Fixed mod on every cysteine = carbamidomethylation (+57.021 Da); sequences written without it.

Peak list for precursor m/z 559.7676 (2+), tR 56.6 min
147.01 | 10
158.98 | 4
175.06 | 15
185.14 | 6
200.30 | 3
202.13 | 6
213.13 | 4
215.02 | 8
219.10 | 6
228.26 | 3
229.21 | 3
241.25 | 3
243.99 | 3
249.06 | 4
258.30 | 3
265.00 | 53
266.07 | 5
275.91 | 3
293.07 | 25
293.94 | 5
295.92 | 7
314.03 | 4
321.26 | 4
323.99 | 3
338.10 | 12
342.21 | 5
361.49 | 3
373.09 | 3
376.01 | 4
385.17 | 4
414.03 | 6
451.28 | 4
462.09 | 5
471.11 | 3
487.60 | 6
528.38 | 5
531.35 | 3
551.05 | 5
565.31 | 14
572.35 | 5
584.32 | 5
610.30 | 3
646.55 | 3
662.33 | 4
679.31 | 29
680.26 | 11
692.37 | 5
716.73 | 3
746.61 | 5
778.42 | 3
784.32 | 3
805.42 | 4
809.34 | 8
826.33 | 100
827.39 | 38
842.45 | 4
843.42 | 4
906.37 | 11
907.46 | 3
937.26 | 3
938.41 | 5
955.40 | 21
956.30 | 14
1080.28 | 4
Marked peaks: 826.33 = y6, 265.00 = a2, 827.39 = y6 isotope, 679.31 = y5, 293.07 = b2, 955.40 = y7, 175.06 = y1, 565.31 = y4, 956.30 = y7 isotope, 338.10 = y2, 680.26 = y5 isotope, 809.34 = y6-NH3, 938.41 = y7-NH3, 451.28 = y3, 662.33 = y5-NH3
What it could be:
#1 YEFNNIYR	99%
Mass error: +1.2 ppm
Backbone bonds with an ion: 7 of 7
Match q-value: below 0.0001
Protein's organism: Filifactor alocis

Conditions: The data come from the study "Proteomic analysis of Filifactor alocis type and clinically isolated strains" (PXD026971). The origin of the sample is Filifactor alocis. Conditions of this sample: material: cells; medium: fastidious anaerobe agar; time: 3 days; extract: tryptic digest (PreOmics iST). Digest: trypsin. The measurements used Orbitrap Fusion as the mass spectrometer and HCD for fragmentation. Expect fragment mass errors of up to 0.5 m/z.